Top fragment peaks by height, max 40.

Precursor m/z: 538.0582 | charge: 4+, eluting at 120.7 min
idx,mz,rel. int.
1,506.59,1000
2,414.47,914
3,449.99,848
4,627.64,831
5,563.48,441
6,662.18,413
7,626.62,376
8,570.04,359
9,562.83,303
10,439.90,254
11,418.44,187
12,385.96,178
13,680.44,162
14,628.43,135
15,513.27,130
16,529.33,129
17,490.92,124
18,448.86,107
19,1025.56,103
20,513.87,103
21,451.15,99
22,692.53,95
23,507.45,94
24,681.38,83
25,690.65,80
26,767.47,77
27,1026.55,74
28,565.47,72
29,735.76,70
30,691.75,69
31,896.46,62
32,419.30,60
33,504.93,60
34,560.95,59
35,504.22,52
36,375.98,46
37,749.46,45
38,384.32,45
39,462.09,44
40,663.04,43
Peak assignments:
mz,ion
385.96,y3^2+ +YK(+304.21)R
414.47,y4^2+ +G
449.99,y5^2+ +A
506.59,y6^2+ +L
562.83,y7^2+ +I
627.64,y8^2+ +E
735.76,y10^2+ +SE
490.92,y10^3+
529.33,y11^3+ +D
418.44,b1 +(+304.21)-I
565.47,b2 +F
680.44,b3 +D
767.47,b4 +S
896.46,b5 +E
448.86,b5^2+
1025.56,b6 +E
513.27,b6^2+
570.04,b7^2+ +I
626.62,b8^2+ +L
662.18,b9^2+ +A
690.65,b10^2+ +G
749.46,b4-H2O
504.22,b6-H2O^2+
560.95,b7-H2O^2+
419.30,b1 iso1
681.38,b3 iso1
1026.55,b6 iso1
Putative peptide: (+304.21)-IFDSEEILAGYK(+304.21)R - confident, 99%
Mods: a TMTpro tag on the N-terminus and a TMTpro tag on K12; Elemental formula: C86[13C]14H159N19[15N]4O28; Backbone bonds with an ion: 10 of 12; From protein: Asparagine--tRNA ligase, cytoplasmic (NARS1, O43776); Location: 479-491; Observed mass: 2148.204 Da

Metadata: Source organism: Homo sapiens. Recorded for this sample: strain: HEK293T; material: cell lysate, soluble fraction after heating; treatment: thermal gradient 42-62 °C (PISA); fraction: 2. Proteolytic enzyme: trypsin. These are CID spectra acquired on Orbitrap Eclipse. Fragment masses are of low resolution, good to about 0.5 m/z.